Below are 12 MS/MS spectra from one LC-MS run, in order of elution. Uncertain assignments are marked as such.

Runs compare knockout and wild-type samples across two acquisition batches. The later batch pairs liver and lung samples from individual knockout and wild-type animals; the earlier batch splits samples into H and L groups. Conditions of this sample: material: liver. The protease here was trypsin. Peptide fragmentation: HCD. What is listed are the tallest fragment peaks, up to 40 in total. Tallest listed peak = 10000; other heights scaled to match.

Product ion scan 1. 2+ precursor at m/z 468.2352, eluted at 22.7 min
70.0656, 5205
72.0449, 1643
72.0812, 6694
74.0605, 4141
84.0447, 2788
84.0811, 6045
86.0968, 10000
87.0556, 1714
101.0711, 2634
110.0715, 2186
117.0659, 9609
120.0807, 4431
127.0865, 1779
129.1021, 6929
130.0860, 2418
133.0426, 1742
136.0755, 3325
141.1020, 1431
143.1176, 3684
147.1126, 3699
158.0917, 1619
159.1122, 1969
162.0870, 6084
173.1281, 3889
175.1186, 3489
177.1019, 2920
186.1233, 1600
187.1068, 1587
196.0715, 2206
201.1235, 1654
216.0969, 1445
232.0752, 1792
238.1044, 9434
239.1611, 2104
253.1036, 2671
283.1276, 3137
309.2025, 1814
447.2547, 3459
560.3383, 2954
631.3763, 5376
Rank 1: (+57.02)-SC(+57.02)ALSNVK
ID confidence: 85%
Elemental formula: C37H66N12O14S
Monoisotopic mass: 934.4542 Da
Mass error: +1.7 ppm
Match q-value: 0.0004
Precursor neutral mass: 934.456 Da
Assigned peaks:
72.08 V immonium
84.08 K-NH3 immonium
86.10 L/I immonium
87.06 N immonium
117.07 a1
129.10 y1-H2O
130.09 y1-NH3
133.04 C(cam) immonium
147.11 y1
447.25 y4
560.34 y5
631.38 y6

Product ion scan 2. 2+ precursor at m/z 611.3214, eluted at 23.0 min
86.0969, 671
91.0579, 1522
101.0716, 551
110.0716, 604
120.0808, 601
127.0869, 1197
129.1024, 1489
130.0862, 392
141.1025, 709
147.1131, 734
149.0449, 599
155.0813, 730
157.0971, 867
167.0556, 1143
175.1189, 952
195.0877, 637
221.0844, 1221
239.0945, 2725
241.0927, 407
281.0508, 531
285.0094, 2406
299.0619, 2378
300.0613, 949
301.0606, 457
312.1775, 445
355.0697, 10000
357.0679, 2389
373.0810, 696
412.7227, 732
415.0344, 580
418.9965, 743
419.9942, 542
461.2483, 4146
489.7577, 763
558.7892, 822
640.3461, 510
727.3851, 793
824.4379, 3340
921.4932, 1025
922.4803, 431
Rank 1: VGSGPPSGTGLHR
ID confidence: 99%
Elemental formula: C51H84N18O17
Monoisotopic mass: 1220.6262 Da
Mass error: +1.7 ppm
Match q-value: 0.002
Precursor neutral mass: 1220.628 Da
Cleavage: one end was not made by the enzyme
Assigned peaks:
86.10 L/I immonium
110.07 H immonium
129.10 a2
157.10 b2
175.12 y1
312.18 y2
412.72 y8^2
461.25 y9^2
489.76 y10^2
640.35 y6
727.39 y7
824.44 y8
921.49 y9

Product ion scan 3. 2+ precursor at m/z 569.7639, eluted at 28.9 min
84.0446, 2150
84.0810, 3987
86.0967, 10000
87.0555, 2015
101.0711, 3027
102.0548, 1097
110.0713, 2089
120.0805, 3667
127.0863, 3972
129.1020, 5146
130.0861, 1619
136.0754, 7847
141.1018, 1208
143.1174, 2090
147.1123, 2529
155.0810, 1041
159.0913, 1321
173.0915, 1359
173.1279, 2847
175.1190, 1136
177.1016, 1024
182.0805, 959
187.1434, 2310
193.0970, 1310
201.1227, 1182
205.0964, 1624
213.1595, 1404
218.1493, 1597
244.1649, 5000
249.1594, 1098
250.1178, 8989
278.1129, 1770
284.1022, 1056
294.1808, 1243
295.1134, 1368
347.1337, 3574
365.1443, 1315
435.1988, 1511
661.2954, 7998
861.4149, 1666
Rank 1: (+57.02)-GYSIPEC(+57.02)QK
ID confidence: 65%
Precursor neutral mass: 1137.513 Da
Assigned peaks:
84.04 E-H2O immonium
84.08 K-NH3 immonium
86.10 L/I immonium
87.06 a1
101.07 Q immonium
102.05 E immonium
129.10 y1-H2O
130.09 y1-NH3
136.08 Y immonium
147.11 y1
173.13 int. SI-CO
201.12 int. SI
250.12 a2
278.11 b2
347.13 b3-H2O
365.14 b3
435.20 y3
661.30 y5
861.41 y7

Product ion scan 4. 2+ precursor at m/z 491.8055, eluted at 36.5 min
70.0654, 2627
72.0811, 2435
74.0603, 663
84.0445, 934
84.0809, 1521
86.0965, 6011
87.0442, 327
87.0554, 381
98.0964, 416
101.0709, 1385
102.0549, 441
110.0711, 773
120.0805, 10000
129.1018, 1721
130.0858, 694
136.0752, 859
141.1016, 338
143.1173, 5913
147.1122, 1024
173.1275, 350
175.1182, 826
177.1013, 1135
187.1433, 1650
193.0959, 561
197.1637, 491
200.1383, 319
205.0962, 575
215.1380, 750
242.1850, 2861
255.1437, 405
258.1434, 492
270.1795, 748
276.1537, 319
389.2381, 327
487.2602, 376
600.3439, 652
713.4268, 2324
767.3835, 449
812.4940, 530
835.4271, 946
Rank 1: (+57.02)-LVLINTPR
ID confidence: 75%
Precursor neutral mass: 981.596 Da
Assigned peaks:
70.07 P immonium
72.08 V immonium
74.06 T immonium
86.10 L/I immonium
87.06 N immonium
143.12 a1
175.12 y1
242.19 a2
255.14 y2-NH3
270.18 b2
487.26 y4
600.34 y5
713.43 y6
812.49 y7

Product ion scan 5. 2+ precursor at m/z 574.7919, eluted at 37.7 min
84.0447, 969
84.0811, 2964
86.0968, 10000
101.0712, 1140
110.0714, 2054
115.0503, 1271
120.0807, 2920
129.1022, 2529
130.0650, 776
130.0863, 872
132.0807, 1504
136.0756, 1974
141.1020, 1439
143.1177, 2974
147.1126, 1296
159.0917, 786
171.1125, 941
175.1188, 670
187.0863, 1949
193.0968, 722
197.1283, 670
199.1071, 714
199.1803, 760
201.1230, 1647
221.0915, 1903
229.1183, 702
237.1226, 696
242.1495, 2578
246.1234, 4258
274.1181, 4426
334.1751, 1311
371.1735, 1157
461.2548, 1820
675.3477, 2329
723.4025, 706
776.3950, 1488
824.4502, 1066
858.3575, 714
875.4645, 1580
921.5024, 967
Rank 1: SWVTPC(+57.02)ISAK
ID confidence: 85%
Elemental formula: C51H81N13O15S
Monoisotopic mass: 1147.5696 Da
Mass error: -0.3 ppm
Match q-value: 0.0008
Precursor neutral mass: 1147.569 Da
Cleavage: one end was not made by the enzyme
Assigned peaks:
84.08 K-NH3 immonium
86.10 L/I immonium
129.10 y1-H2O
130.09 y1-NH3
147.11 y1
159.09 W immonium
171.11 int. TP-CO
199.11 int. TP
201.12 y2-NH3
246.12 a2
274.12 b2
371.17 int. PC(+57.02)I
675.35 y6
776.40 y7
875.46 y8

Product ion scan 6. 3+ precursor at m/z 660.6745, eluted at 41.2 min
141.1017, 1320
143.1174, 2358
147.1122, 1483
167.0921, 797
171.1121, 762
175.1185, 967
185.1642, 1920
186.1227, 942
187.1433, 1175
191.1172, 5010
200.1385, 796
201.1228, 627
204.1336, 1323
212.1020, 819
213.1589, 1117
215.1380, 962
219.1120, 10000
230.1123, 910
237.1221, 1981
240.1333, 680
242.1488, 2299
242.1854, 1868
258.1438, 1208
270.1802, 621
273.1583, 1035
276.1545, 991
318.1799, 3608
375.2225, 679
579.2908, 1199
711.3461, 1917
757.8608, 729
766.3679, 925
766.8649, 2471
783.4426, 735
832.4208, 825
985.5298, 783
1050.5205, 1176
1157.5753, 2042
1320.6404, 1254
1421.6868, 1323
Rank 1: FAVLQTYGDTTH(+57.02)TLVEK
ID confidence: 70%
Precursor neutral mass: 1979.002 Da
Assigned peaks:
143.12 int. AV-CO
147.11 y1
171.11 int. AV
185.16 int. VL-CO
187.14 int. TL-CO
191.12 a2
212.10 int. QT-H2O
213.16 int. VL
215.14 int. TL
219.11 b2
230.11 int. QT
242.15 int. LQ
258.14 y2-H2O
276.15 y2
318.18 b3
375.22 y3
579.29 y10^2
711.35 y12^2
766.37 y13-H2O^2
766.86 y13-NH3^2
985.53 y8
1157.58 y10
1320.64 y11
1421.69 y12

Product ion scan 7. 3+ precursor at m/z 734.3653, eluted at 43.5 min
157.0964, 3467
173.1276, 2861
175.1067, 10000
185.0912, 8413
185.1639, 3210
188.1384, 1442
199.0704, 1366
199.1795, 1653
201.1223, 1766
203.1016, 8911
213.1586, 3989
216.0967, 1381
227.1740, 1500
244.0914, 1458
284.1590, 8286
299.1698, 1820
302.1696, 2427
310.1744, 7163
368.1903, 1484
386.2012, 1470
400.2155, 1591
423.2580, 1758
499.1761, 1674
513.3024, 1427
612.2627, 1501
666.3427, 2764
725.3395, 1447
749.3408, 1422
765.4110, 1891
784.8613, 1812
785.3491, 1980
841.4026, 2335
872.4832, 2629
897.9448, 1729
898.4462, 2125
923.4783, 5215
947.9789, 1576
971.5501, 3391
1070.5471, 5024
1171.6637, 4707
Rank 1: no reliable match
Precursor neutral mass: 2200.074 Da

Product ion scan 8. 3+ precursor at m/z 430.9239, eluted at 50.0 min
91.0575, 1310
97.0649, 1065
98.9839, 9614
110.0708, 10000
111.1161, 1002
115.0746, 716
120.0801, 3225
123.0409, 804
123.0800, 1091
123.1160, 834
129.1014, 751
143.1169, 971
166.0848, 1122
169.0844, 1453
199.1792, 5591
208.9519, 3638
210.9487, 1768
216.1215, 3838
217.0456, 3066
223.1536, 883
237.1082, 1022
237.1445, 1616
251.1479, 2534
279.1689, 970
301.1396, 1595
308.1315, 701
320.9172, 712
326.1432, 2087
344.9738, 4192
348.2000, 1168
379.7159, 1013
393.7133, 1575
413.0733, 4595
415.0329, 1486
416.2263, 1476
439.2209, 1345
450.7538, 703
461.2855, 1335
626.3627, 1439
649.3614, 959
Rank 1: LITSHLPIHLF
ID confidence: 60%
Precursor neutral mass: 1289.750 Da
Assigned peaks:
110.07 H immonium
120.08 F immonium
166.08 y1
199.18 a2
279.17 y2
326.14 int. TSH
348.20 int. HLP
416.23 y3
461.29 int. HLPI
626.36 y5

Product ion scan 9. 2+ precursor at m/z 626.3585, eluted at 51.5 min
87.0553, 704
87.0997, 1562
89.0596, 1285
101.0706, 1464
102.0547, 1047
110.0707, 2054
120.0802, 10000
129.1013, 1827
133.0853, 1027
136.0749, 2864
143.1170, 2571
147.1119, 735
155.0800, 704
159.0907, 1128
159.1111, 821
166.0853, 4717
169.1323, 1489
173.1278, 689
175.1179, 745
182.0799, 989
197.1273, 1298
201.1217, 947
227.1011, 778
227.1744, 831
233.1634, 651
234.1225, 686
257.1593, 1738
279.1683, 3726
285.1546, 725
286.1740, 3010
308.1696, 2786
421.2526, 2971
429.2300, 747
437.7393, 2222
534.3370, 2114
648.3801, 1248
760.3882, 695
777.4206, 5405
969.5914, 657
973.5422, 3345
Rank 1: GIHLINEPVIF
ID confidence: 99%
Elemental formula: C60H94N14O15
Monoisotopic mass: 1250.7023 Da
Mass error: +0.1 ppm
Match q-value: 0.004
Precursor neutral mass: 1250.702 Da
Cleavage: one end was not made by the enzyme
Assigned peaks:
87.06 N immonium
102.05 E immonium
110.07 H immonium
120.08 F immonium
143.12 a2
166.09 y1
169.13 int. PV-CO
197.13 int. PV
227.10 int. EP
227.17 int. LI
279.17 y2
308.17 b3
421.25 b4
429.23 b8-NH3^2
437.74 b8^2
534.34 b5
648.38 b6
760.39 b7-NH3
777.42 b7
973.54 b9

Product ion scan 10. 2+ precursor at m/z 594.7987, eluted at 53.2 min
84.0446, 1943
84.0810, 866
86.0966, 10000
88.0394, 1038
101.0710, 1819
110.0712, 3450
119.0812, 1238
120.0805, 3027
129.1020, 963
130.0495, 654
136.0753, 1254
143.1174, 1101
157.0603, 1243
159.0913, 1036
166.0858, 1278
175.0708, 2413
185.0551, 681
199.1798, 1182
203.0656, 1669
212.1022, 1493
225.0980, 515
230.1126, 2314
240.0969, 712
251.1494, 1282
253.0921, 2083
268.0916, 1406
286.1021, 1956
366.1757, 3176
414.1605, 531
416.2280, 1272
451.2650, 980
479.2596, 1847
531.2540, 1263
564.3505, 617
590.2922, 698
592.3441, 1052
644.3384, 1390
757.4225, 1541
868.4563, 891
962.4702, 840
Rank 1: DSTQLLDHLF
ID confidence: 99%
Elemental formula: C53H81N13O18
Monoisotopic mass: 1187.5823 Da
Mass error: +0.5 ppm
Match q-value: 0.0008
Precursor neutral mass: 1187.583 Da
Cleavage: one end was not made by the enzyme
Assigned peaks:
84.04 Q-NH3 immonium
86.10 L/I immonium
88.04 a1
101.07 Q immonium
110.07 H immonium
120.08 F immonium
166.09 y1
175.07 a2
185.06 b2-H2O
203.07 b2
212.10 int. TQ-H2O
225.10 int. DH-CO
230.11 int. TQ
251.15 int. HL
253.09 int. DH
286.10 b3-H2O
366.18 int. LDH
414.16 b4-H2O
416.23 y3
479.26 int. LLDH
531.25 y4
644.34 y5
757.42 y6
868.46 y7-NH3

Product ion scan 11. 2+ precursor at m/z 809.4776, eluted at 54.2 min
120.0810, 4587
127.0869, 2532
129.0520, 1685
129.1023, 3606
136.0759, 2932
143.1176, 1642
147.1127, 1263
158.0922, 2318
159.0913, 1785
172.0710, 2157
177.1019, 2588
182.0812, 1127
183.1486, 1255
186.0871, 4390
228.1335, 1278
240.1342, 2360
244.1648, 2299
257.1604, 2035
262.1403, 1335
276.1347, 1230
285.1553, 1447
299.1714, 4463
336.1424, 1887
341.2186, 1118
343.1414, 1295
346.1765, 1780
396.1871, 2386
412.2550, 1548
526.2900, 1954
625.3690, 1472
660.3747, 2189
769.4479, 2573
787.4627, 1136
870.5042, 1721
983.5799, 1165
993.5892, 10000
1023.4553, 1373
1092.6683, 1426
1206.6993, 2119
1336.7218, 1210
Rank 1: (+57.02)-GALINVPPPFLGLPR
ID confidence: 40%
Precursor neutral mass: 1616.941 Da
Assigned peaks:
120.08 F immonium
158.09 a2
186.09 b2
299.17 b3
341.22 int. LIN
412.26 b4
625.37 b6
993.59 y9
1206.70 y11

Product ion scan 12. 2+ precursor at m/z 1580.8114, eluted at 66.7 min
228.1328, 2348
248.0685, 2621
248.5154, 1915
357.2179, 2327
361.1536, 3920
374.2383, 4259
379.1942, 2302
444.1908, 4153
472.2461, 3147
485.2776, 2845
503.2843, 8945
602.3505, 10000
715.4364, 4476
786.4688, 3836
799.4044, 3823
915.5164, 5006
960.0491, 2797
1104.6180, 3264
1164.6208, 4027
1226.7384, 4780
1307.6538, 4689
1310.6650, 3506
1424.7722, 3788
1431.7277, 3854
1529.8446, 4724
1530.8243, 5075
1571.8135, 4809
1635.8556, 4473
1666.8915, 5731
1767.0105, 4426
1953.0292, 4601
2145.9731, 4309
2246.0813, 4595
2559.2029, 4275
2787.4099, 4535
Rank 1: TLSC(+57.02)LSTSTDAASVVHSTDLVVEAIVENLK picked at isotope +1
ID confidence: 90%
Elemental formula: C134H227N35O50S
Monoisotopic mass: 3158.6017 Da
Precursor neutral mass: 3159.608 Da (M+1 peak)
Assigned peaks:
228.13 int. NL
248.07 int. SC(+57.02)
357.22 y3-NH3
361.15 int. LSC(+57.02)
374.24 y3
444.19 b4-H2O
485.28 y4-H2O
503.28 y4
602.35 y5
715.44 y6
786.47 y7
915.52 y8
1226.74 y11
1529.84 y14
1571.81 prec-NH3^2
1666.89 y15